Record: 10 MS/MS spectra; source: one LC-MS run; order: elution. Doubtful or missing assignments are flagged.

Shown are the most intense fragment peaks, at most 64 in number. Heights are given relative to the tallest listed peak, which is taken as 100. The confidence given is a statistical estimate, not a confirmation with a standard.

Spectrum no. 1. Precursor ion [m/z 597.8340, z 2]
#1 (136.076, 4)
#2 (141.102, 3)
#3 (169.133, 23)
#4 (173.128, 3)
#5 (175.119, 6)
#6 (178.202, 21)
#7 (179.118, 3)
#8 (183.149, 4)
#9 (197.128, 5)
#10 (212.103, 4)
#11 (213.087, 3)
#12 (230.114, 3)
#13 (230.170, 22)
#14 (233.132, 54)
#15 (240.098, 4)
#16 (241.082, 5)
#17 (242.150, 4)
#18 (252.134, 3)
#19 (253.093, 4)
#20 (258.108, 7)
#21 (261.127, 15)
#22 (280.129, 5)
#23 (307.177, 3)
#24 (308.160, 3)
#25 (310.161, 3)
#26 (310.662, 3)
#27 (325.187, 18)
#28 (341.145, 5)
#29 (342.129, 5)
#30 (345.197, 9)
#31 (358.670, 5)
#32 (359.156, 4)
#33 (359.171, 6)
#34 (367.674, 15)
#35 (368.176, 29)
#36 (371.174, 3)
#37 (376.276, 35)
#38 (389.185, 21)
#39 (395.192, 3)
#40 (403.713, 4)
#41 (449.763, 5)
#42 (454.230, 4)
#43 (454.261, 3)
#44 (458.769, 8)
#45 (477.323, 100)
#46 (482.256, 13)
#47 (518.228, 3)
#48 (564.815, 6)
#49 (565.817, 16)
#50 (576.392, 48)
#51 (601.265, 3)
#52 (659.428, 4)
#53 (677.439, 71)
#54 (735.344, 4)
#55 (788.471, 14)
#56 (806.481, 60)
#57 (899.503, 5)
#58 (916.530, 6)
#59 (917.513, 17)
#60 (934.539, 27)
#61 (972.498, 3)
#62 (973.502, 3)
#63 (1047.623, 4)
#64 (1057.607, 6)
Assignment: M[+15.9949]LQETVTK[+229.1629]
Confidence in the match: very high
Assignments:
ion	m/z
b2-64	197.128
int QE-28	230.114
intact tag	230.170
a2	233.132
int QE-18	240.098
int LQ	242.150
int QE	258.108
b2	261.127
b3-64	325.187
int QET-18	341.145
int QET	359.156
b3-18	371.174
y1	376.276
b3	389.185
b4-64	454.230
y6-18(2+)	458.769
y2	477.323
b4	518.228
y3	576.392
b5-18	601.265
y4-18	659.428
y4	677.439
y5-18	788.471
y5	806.481
y6-18	916.530
y6-17	917.513
y6	934.539
y7	1047.623

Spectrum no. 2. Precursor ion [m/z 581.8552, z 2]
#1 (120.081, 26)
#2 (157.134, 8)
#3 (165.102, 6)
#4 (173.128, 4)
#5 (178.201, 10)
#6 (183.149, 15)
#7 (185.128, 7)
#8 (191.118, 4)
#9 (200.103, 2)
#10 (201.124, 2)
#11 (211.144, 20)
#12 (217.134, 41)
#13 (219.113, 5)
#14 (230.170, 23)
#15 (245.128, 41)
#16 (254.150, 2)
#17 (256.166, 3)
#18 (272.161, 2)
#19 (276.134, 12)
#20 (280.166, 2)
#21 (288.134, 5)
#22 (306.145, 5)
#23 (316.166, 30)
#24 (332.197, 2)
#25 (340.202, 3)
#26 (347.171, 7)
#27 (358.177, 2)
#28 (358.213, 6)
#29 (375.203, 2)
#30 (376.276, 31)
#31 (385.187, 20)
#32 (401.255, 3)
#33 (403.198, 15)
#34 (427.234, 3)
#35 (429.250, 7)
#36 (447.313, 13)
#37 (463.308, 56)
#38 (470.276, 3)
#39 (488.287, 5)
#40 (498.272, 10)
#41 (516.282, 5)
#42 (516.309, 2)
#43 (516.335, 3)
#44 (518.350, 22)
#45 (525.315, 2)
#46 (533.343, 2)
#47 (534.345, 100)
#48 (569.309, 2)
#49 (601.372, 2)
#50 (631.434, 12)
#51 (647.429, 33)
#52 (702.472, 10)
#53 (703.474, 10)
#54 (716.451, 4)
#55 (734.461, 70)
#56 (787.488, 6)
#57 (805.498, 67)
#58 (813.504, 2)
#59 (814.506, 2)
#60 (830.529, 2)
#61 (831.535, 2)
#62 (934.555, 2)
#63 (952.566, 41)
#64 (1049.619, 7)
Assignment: IPFASIASK[+229.1629]
Confidence in the match: very high
Assignments:
ion	m/z
F immonium	120.081
int IA-28	157.134
int SI-28	173.128
a2	183.149
int IA	185.128
int FA-28	191.118
int SI	201.124
b2	211.144
int PF-28	217.134
int FA	219.113
intact tag	230.170
int PF	245.128
int ASI-18	254.150
int ASI	272.161
int FAS-18	288.134
int FAS	306.145
int PFA	316.166
b3-18	340.202
b3	358.213
y1	376.276
a4	401.255
int PFAS	403.198
b4	429.250
y2	463.308
a5	488.287
b5-18	498.272
b5	516.282
y8-18(2+)	516.309
y3-18	516.335
y8(2+)	525.315
y3	534.345
y4	647.429
y5-18	716.451
y5	734.461
y6-18	787.488
y6	805.498
y7-18	934.555
y7	952.566
y8	1049.619

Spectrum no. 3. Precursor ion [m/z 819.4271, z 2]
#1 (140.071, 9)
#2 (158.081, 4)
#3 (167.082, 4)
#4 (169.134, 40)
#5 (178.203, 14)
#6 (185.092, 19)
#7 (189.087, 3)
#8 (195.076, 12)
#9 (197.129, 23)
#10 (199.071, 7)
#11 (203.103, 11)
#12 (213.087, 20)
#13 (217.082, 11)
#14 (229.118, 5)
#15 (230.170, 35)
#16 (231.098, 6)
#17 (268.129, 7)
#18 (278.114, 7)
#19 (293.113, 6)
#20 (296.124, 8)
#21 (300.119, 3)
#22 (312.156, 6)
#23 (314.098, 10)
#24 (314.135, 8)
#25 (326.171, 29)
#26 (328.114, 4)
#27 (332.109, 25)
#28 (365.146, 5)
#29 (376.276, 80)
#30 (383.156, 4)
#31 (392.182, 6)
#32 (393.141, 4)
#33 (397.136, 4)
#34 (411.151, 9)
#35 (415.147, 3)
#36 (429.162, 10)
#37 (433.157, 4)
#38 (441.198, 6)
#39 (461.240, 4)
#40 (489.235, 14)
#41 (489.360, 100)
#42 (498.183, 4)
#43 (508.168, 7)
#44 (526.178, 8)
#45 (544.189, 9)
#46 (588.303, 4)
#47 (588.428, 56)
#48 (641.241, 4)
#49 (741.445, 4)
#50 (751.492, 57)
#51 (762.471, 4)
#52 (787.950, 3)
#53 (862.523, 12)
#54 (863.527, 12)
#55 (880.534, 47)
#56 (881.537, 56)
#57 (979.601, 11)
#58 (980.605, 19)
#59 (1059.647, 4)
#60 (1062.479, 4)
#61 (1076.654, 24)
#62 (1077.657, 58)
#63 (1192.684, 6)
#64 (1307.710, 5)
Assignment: ETTDDPVEYVLK[+229.1629]
Confidence in the match: very high
Assignments:
ion	m/z
int PV-28	169.134
int TD-28	189.087
int PV	197.129
int TD-18	199.071
a2	203.103
b2-18	213.087
int TD	217.082
int VE	229.118
intact tag	230.170
b2	231.098
int EY	293.113
int DPV	312.156
int TDD-18	314.098
b3-18	314.135
int PVE	326.171
int DDP	328.114
int TDD	332.109
y1	376.276
int VEY	392.182
b4-18	429.162
int TTDD	433.157
int DPVE	441.198
int PVEY	489.235
y2	489.360
b5-18	544.189
int PVEYV	588.303
y3	588.428
b6-18	641.241
y4	751.492
y5-18	862.523
y5-18 M+1	863.527
y5	880.534
y6	979.601
y7	1076.654

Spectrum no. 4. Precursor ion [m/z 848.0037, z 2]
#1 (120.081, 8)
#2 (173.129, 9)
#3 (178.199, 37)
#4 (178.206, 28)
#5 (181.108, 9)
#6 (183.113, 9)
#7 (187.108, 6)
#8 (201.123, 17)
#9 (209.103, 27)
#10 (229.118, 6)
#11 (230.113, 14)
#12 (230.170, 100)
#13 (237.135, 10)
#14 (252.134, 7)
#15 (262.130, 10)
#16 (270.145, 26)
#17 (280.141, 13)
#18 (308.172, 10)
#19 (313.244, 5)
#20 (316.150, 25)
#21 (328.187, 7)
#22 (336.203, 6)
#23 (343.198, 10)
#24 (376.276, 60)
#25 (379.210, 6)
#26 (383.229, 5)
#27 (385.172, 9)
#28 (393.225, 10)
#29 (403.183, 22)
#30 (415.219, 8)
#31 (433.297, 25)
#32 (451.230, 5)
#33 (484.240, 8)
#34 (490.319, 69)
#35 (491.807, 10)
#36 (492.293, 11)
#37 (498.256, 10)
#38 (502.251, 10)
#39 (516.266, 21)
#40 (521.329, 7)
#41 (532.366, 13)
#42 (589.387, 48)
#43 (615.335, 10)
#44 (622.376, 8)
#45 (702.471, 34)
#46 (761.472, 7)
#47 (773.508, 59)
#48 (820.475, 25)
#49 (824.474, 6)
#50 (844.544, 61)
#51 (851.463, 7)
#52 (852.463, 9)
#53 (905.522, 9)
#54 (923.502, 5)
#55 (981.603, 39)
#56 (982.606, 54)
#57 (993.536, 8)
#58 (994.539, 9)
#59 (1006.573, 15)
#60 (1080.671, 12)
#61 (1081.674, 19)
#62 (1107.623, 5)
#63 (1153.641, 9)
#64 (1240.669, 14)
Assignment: LSSLDVVHAALVNK[+229.1629]
Confidence in the match: very high
Assignments:
ion	m/z
a2	173.129
int HA-28	181.108
b2-18	183.113
b2	201.123
int HA	209.103
int LD	229.118
intact tag	230.170
int VH	237.135
b3-18	270.145
int HAA	280.141
int VHA	308.172
int SLD	316.150
int LDV	328.187
int VVH	336.203
y1	376.276
int VHAA	379.210
b4-18	383.229
int HAAL	393.225
int SSLD	403.183
int SLDV	415.219
int DVVH	451.230
y2	490.319
b5-18	498.256
b5	516.266
y3	589.387
b6	615.335
y4	702.471
y5	773.508
y6	844.544
b8	851.463
y7	981.603
b10	993.536
b10 M+1	994.539
y8	1080.671

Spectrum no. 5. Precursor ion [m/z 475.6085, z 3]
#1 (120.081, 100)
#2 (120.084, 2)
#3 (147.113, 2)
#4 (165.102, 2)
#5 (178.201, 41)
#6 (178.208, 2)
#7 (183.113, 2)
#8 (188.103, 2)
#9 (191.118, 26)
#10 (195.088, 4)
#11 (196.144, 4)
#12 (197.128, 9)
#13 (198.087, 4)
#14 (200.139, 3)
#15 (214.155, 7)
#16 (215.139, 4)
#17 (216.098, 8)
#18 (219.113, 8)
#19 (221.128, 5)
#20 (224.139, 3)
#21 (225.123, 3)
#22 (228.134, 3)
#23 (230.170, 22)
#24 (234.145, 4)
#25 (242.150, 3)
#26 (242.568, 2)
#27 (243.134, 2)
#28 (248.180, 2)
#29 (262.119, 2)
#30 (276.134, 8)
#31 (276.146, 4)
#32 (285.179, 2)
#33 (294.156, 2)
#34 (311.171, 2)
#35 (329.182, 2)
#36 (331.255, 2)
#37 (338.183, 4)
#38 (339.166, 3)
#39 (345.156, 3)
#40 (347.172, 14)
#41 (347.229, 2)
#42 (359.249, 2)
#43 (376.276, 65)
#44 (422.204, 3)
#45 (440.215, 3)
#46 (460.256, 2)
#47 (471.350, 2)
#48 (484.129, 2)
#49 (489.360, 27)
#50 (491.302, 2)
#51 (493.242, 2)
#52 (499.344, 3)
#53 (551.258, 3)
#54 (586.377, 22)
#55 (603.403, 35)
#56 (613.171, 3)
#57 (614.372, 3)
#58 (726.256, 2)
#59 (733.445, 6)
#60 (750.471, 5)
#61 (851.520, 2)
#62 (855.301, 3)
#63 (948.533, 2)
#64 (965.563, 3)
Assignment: AFQINTFNLK[+229.1629]
Confidence in the match: very high
Assignments:
ion	m/z
F immonium	120.081
int NT-28	188.103
a2	191.118
int NT-18	198.087
int IN-28	200.139
int QI-28	214.155
int NT	216.098
b2	219.113
int IN	228.134
intact tag	230.170
int QI	242.150
int FN	262.119
int FQ	276.134
int INT-18	311.171
int INT	329.182
b3	347.172
y1-17	359.249
y1	376.276
b4	460.256
y2-18	471.350
y2	489.360
y3-17	586.377
y3	603.403
y4-17	733.445
y4	750.471
y5	851.520
y6-17	948.533
y6	965.563

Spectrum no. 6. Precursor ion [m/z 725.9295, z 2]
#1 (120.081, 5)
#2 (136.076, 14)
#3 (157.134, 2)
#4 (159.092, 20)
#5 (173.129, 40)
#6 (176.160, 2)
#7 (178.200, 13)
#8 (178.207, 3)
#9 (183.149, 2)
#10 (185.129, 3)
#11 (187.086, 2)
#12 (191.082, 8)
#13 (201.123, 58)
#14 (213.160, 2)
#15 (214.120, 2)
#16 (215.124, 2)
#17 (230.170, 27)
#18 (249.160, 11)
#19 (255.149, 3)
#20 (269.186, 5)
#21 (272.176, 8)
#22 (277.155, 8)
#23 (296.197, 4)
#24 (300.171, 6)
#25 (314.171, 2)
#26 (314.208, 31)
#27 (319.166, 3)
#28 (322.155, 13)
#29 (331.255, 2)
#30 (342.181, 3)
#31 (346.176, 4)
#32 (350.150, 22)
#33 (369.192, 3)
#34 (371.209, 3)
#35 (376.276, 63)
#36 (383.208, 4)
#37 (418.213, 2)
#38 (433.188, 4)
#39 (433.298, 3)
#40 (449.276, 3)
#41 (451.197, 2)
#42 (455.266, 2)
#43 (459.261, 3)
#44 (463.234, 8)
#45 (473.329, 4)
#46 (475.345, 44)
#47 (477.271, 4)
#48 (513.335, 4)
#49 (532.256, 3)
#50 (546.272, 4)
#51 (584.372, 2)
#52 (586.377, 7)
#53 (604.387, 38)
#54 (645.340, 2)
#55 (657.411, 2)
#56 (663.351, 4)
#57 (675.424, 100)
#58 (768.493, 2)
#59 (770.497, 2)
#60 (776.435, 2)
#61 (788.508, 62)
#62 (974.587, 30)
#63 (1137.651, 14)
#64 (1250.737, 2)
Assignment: TVIYWLAEVK[+229.1629]
Confidence in the match: very high
Assignments:
ion	m/z
Y immonium	136.076
int LA-28	157.134
W immonium	159.092
a2	173.129
int LA	185.129
b2	201.123
int VI	213.160
intact tag	230.170
int IY-28	249.160
int WL-28	272.176
int IY	277.155
b3-18	296.197
int WL	300.171
int LAE	314.171
b3	314.208
int YW-28	322.155
int YW	350.150
int WLA	371.209
y1	376.276
a4	449.276
b4-18	459.261
int IYW	463.234
y2	475.345
b4	477.271
y3-18	586.377
y3	604.387
b5-18	645.340
y4-18	657.411
b5	663.351
y4	675.424
y5-18	770.497
b6	776.435
y5	788.508
y6	974.587
y7	1137.651
y8	1250.737

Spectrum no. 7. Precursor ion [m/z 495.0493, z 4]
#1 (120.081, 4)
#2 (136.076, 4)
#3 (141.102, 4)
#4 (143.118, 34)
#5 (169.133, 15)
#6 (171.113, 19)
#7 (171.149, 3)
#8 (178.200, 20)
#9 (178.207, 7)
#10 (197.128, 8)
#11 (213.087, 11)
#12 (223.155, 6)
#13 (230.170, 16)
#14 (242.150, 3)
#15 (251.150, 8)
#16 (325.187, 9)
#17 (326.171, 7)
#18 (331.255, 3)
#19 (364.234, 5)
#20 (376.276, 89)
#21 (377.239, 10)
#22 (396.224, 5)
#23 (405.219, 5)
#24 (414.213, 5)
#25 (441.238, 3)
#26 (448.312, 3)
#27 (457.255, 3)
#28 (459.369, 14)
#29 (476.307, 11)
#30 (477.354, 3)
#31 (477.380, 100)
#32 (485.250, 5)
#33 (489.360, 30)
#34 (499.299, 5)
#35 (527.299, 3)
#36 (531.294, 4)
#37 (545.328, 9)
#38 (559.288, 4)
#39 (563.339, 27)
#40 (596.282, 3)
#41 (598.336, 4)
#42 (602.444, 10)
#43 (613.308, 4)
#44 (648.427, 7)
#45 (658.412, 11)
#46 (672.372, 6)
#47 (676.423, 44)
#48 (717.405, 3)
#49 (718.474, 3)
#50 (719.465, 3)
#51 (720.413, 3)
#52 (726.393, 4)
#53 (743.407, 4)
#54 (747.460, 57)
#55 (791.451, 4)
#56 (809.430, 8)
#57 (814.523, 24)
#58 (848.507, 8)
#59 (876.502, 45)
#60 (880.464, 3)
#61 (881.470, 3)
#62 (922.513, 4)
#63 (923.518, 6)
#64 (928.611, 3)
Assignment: GLAPVQAYLHIPDIIK[+229.1629]
Confidence in the match: moderate
Assignments:
ion	m/z
Y immonium	136.076
a2	143.118
b2	171.113
intact tag	230.170
b3	242.150
int PVQ	325.187
int IPD	326.171
int LHI	364.234
y1	376.276
int APVQ	396.224
int YLH	414.213
int AYLH	485.250
y2	489.360
int YLHI	527.299
int PVQAY	559.288
y3	602.444
int PVQAYL	672.372
y5	814.523

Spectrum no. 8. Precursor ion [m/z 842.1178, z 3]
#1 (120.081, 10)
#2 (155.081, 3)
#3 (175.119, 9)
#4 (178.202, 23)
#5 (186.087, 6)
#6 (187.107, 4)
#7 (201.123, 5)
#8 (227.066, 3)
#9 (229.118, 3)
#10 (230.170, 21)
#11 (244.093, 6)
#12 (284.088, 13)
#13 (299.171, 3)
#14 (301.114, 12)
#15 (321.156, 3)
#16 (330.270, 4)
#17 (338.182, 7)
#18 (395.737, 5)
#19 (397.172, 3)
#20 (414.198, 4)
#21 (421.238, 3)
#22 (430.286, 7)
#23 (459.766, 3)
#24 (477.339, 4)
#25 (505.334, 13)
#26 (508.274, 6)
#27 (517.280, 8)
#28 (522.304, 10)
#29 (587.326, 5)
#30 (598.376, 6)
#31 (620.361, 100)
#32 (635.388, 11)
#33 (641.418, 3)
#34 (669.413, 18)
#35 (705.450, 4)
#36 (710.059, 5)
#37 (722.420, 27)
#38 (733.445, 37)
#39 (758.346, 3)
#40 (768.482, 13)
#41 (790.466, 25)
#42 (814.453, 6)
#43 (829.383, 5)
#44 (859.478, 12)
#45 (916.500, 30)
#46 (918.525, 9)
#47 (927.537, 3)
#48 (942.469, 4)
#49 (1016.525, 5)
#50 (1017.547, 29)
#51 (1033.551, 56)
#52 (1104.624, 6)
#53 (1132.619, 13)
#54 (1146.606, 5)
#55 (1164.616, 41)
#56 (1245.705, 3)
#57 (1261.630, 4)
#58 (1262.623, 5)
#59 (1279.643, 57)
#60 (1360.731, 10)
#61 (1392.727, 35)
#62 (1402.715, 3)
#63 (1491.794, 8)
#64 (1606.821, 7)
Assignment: K[+229.1629]FDLGQDVIDFTGHSLALYR
Confidence in the match: high
Assignments:
ion	m/z
F immonium	120.081
y1	175.119
int GQ	186.087
int SL	201.123
int DL	229.118
intact tag	230.170
int QD	244.093
int LGQ	299.171
int GQD	301.114
y2-17	321.156
a1	330.270
y2	338.182
b5(2+)	395.737
int DLGQ	414.198
y7-18(2+)	421.238
b6(2+)	459.766
a2	477.339
b2	505.334
b7-18(2+)	508.274
b7(2+)	517.280
y4	522.304
b3	620.361
y5	635.388
a4	705.450
y6	722.420
b4	733.445
b5	790.466
y7	859.478
y8	916.500
b6	918.525
b7-17	1016.525
y9	1017.547
b7	1033.551
a8	1104.624
b8	1132.619
y10-18	1146.606
y10	1164.616
b9	1245.705
y11-18	1261.630
y11-17	1262.623
y11	1279.643
b10	1360.731
y12	1392.727
y13	1491.794
y14	1606.821

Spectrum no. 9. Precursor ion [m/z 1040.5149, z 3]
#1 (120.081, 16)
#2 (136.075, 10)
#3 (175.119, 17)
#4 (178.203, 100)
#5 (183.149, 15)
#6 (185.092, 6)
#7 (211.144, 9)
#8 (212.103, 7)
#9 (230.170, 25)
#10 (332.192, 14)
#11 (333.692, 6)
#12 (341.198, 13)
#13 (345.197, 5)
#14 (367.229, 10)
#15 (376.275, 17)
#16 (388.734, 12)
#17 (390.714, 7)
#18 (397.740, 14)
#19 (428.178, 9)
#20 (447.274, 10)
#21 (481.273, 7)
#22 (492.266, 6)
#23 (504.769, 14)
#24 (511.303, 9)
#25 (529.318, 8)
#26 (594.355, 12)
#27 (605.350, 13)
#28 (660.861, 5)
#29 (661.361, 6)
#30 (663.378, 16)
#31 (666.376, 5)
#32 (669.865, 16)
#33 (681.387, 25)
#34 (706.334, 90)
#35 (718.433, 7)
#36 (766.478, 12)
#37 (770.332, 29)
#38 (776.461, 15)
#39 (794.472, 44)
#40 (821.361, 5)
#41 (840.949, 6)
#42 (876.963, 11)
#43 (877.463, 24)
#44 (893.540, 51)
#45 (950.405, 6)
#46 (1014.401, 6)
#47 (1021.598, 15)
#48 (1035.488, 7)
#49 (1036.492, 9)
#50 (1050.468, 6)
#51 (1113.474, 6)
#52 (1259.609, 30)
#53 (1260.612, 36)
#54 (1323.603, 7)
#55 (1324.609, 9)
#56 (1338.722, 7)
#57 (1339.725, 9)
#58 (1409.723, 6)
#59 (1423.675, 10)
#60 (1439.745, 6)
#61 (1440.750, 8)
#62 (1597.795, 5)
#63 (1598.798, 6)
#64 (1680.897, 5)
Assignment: [+229.1629]-HGGLSLVQTTDFFYPLVEDPYM[+15.9949]MGR isolated at M+1
Confidence in the match: low
Other contenders: [+229.1629]-HGGLSLVQTTDFFYPLVEDPYMM[+15.9949]GR isolated at M+1 (low)
These differ only in where the modification sits.
Assignments, assuming the first:
ion	m/z
F immonium	120.081
Y immonium	136.075
y1	175.119
int PL-28	183.149
int PL	211.144
intact tag	230.170
b5-18(2+)	332.192
b5(2+)	341.198
b1	367.229
b6-18(2+)	388.734
b6(2+)	397.740
b7(2+)	447.274
b3	481.273
b8(2+)	511.303
b4	594.355
b11-18(2+)	660.861
b11-18(2+) M+1	661.361
b5-18	663.378
b11(2+)	669.865
b5	681.387
y6-64	706.334
a6	766.478
y6	770.332
b6-18	776.461
b6	794.472
y7-64	821.361
b7	893.540
y8-64	950.405
y8	1014.401
b8	1021.598
y9	1113.474
y11-64	1259.609
y11-64 M+1	1260.612
y11	1323.603
y11 M+1	1324.609
b11	1338.722
b11 M+1	1339.725

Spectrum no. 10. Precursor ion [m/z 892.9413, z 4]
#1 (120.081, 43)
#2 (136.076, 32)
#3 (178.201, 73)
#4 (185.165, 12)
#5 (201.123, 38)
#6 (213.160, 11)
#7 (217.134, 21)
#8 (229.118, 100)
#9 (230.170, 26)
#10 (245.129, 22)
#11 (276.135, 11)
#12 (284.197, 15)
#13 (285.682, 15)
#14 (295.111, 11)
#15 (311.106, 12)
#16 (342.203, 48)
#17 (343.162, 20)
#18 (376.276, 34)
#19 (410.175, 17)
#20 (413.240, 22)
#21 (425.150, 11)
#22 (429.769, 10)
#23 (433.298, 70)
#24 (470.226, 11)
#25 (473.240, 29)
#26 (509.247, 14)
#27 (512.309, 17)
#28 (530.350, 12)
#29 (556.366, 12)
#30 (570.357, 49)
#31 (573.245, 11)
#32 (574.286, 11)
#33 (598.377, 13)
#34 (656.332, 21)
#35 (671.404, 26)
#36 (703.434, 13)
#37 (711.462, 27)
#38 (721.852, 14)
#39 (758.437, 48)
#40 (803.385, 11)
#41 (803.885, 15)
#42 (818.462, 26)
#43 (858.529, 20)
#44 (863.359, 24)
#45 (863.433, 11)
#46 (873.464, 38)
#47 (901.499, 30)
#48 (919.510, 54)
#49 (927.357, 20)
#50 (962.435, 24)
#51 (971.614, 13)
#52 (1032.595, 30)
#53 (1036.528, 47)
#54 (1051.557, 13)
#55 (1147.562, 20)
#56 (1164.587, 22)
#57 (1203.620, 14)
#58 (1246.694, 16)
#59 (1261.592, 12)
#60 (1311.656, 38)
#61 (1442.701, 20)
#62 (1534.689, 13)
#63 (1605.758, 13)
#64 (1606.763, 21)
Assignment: [+229.1629]-VLNFDTLVDNISVDPVTGDLWVGC[+57.0215]HPN[-17.0265]GM[+15.9949]R
Confidence in the match: very low
Assignments:
ion	m/z
F immonium	120.081
intact tag	230.170
y5-64	509.247
b3	556.366
y5	573.245
b4	703.434
b5	818.462
y8-64	863.359
b6-18	901.499
b6	919.510
y8	927.357
b7	1032.595
b9	1246.694
y11-64	1261.592
y14-64	1534.689

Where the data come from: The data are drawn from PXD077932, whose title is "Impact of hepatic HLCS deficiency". Sampled organism(s): Mus musculus. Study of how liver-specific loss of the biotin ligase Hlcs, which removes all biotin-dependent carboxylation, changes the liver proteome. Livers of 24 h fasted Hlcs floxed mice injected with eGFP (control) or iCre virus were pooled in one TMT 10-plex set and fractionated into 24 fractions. Sample conditions: run type: fraction series; material: liver; genotype: Hlcs floxed; time: 24 h fasted; tmt mix: eGFP-injected control and iCre-injected Hlcs liver knockout; fraction: 8. The enzyme used for digestion was trypsin. Fragmentation by HCD; spectra measured on Orbitrap Fusion Lumos.